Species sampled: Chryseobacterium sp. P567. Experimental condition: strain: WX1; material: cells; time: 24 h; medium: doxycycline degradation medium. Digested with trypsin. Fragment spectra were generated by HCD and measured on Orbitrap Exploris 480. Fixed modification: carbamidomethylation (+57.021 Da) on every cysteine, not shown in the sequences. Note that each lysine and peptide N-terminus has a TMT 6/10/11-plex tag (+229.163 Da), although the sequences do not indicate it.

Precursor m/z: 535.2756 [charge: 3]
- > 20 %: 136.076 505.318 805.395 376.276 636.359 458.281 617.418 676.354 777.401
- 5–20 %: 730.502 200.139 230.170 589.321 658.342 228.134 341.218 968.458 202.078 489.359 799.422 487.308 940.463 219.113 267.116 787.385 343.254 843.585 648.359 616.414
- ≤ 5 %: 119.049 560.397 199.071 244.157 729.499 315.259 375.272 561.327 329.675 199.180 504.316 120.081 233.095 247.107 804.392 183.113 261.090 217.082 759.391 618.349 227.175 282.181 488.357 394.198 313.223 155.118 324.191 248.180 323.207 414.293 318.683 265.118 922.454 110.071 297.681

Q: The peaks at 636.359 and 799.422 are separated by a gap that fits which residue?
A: The gap equals 163.063 and corresponds to tyrosine (Y), which has a residue mass of 163.063.

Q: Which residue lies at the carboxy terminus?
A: Lysine, symbol K.

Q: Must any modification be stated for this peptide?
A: No.

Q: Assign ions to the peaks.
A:
  376.276 y1 +K
  505.318 y2 +E
  636.359 y3 +M
  318.683 y3(2+)
  799.422 y4 +Y
  343.254 b1 +I
  458.281 b2 +D
  589.321 b3 +M
  676.354 b4 +S
  805.395 b5 +E
  968.458 b6 +Y
  487.308 y2-18
  244.157 y2-18(2+)
  618.349 y3-18
  658.342 b4-18
  787.385 b5-18
  315.259 a1
  561.327 a3
  648.359 a4
  777.401 a5
  940.463 a6
  199.071 internal SE-18
  217.082 internal SE
  233.095 internal ME-28
  261.090 internal ME
  136.076 immonium Y
  230.170 tag ion

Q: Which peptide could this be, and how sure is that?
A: IDMSEYMEK
How sure: high
Alternatives: none

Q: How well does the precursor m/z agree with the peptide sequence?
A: The error is +0.7 ppm, given a calculated m/z of 535.2752.